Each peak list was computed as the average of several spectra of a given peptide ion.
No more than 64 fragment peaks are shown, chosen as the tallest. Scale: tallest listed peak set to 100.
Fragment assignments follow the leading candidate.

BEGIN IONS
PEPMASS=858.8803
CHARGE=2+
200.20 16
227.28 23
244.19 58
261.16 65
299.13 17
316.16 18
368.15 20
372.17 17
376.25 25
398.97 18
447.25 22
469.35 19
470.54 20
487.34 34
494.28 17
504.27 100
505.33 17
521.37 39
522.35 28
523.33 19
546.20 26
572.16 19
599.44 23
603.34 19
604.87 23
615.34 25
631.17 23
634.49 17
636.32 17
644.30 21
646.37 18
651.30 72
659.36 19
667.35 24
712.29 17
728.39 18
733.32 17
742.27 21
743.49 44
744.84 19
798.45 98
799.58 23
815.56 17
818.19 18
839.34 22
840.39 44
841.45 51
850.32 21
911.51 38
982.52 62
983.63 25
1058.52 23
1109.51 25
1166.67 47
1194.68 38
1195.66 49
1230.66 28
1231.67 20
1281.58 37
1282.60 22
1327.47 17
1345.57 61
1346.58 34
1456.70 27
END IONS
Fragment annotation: y2 +NK at 261.16, y3 +D at 376.25, y4 +A at 447.25, y5 +G at 504.27, y6 +F at 651.30, y7 +F at 798.45, y8 +I at 911.51, y9 +M(+15.99) at 1058.52, y11 +GD at 1230.66, y12 +D at 1345.57, b3 +TAA at 244.19, b4 +Q at 372.17, b5 +D at 487.34, b7 +GD at 659.36, b14 at 1456.70, b5-H2O at 469.35, y5 13C at 505.33, y7 13C at 799.58, y11 13C at 1231.67, y12 13C at 1346.58
Top candidate: TAAQDGDM(+15.99)IFFGADNK
Probability correct: 0.99
Elemental formula: C73H109N19O27S | Monoisotopic mass: 1715.7461 Da | Protein match: Aspartate--tRNA ligase (aspS, P21889) | Location: 384-399 | Organism: Escherichia coli | Residues the ladder does not order: T1-A3, G6-D7, N15-K16

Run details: The specimen is from Escherichia coli. Fragmented using HCD. Fragment tolerance: 0.5 m/z.